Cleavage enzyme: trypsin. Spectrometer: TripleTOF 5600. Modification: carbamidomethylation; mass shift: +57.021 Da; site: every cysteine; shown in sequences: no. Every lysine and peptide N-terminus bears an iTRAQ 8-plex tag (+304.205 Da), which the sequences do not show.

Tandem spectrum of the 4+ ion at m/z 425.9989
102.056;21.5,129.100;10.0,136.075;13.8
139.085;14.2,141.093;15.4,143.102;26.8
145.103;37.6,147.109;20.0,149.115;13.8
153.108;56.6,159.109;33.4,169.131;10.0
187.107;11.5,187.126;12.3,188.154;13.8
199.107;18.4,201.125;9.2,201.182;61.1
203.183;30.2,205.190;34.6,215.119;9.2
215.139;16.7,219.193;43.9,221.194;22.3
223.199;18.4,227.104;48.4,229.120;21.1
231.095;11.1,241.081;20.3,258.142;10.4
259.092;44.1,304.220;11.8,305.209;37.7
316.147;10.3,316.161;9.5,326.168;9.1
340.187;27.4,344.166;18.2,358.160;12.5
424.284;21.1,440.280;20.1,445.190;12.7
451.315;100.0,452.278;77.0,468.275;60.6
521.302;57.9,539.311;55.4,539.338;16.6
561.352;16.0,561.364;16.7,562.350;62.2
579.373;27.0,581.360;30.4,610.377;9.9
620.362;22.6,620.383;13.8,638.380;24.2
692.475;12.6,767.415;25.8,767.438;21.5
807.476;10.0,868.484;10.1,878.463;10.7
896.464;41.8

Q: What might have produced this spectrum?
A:
  FSVEEIIQK | 0.90

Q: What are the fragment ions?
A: tag ion (305.209), internal SVE (316.147), internal VEE (358.160), a1 (424.284), internal SVEE (445.190), y1 (451.315), b1 (452.278), b2-H2O (521.302), b2 (539.311), y2-H2O (561.364), y2-NH3 (562.350), y2 (579.373), a3 (610.377), b3-H2O (620.362), b3 (638.380), b4 (767.415), b5-H2O (878.463), b5 (896.464)